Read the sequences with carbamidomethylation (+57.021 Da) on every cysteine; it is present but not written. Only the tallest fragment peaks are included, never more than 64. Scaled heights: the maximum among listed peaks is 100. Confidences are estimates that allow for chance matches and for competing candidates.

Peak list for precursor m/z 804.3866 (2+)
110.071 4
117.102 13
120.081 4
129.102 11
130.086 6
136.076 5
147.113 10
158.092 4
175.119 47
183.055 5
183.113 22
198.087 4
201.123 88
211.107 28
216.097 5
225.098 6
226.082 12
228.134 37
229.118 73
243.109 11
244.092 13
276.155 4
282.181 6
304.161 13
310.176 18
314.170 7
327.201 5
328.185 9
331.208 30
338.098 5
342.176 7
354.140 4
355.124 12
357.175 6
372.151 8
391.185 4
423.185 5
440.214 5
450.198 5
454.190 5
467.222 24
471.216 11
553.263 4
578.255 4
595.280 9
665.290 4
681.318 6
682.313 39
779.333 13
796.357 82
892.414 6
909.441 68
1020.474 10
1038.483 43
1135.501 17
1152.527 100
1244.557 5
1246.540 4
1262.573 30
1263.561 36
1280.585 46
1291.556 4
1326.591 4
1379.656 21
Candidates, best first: {"EVVQNEINSQYER": "almost certain"}
PTMs: none
Calculated mass: 1606.7587 Da
Explained intensity: 84%
Backbone bonds with an ion: 11 of 12
Observed mass: 1606.759 Da
Order taken from the database: E1-V2
Ion assignments: 175.119 -> y1 | 304.161 -> y2 | 467.222 -> y3 | 595.280 -> y4 | 682.313 -> y5 | 796.357 -> y6 | 909.441 -> y7 | 1038.483 -> y8 | 1152.527 -> y9 | 1280.585 -> y10 | 1379.656 -> y11 | 229.118 -> b2 | 328.185 -> b3 | 158.092 -> y1-17 | 450.198 -> y3-17 | 578.255 -> y4-17 | 665.290 -> y5-17 | 779.333 -> y6-17 | 892.414 -> y7-17 | 1020.474 -> y8-18 | 1135.501 -> y9-17 | 1262.573 -> y10-18 | 1263.561 -> y10-17 | 211.107 -> b2-18 | 310.176 -> b3-18 | 553.263 -> b5-17 | 681.318 -> b6-18 | 201.123 -> a2 | 198.087 -> internal SQ-18 | 216.097 -> internal SQ | 226.082 -> internal NE-18 | 228.134 -> internal VQ | 243.109 -> internal QN | 244.092 -> internal NE | 327.201 -> internal VVQ | 342.176 -> internal VQN | 354.140 -> internal QNE-18 | 357.175 -> internal NEI | 372.151 -> internal QNE | 471.216 -> internal VQNE | 136.076 -> Y immonium

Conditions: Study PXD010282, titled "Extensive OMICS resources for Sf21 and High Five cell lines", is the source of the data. Species in the dataset: Spodoptera frugiperda and Trichoplusia ni. Recorded for this sample: strain: Sf21; material: cells; extract: tryptic peptides, high pH reversed-phase prefractionated; method: MaxQuant Andromeda peak list, HCD FTMS. Protease used: trypsin. Processing: isotope clusters collapsed and converted to charge 1; other peaks left as measured.